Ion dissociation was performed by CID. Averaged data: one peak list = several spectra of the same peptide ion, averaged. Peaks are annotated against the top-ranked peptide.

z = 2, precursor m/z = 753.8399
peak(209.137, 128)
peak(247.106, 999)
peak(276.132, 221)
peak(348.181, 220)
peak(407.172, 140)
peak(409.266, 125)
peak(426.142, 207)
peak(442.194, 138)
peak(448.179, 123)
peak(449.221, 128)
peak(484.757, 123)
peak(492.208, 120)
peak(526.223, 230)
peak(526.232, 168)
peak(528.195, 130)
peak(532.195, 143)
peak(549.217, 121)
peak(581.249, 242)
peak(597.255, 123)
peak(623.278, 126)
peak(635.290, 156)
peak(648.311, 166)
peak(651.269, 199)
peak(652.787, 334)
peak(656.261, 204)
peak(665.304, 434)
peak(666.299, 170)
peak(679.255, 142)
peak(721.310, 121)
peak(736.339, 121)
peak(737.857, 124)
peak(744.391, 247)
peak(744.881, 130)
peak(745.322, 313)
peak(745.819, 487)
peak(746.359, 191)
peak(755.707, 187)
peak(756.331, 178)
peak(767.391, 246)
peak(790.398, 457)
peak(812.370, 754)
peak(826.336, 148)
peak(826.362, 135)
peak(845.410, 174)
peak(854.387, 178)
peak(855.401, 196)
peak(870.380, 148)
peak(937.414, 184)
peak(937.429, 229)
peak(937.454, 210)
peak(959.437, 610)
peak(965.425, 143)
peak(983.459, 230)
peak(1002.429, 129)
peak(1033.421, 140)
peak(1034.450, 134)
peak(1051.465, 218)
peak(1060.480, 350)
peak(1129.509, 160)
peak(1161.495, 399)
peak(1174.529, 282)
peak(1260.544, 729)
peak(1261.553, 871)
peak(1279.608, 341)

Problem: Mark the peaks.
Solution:
| m/z | ion |
|---|---|
| 247.106 | y2 |
| 870.380 | y7 |
| 407.172 | b3 |
| 736.339 | b6 |
| 1033.421 | b8 |
| 581.249 | b9^2 |
| 1260.544 | b10 |
| 745.322 | prec-NH3^2 |
| 426.142 | internal HC[Carbamidomethyl]Q |
| 528.195 | internal MVHC[Carbamidomethyl] |
| 745.819 | prec-NH3^2 13C |
| 1261.553 | b10 13C |

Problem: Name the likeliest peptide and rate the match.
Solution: MFQVMVHC[Carbamidomethyl]QVPM (confidence 99%)

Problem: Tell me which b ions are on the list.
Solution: b3, b6, b8, b9 and b10.

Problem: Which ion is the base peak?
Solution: For m/z 247.106, the assignment is y2: the last 2 residues (PM), charge 1+.

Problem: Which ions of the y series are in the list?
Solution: y2 and y7.

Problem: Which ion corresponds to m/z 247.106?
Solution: Peak m/z 247.106 -> y2: the last 2 residues (PM), charge 1+.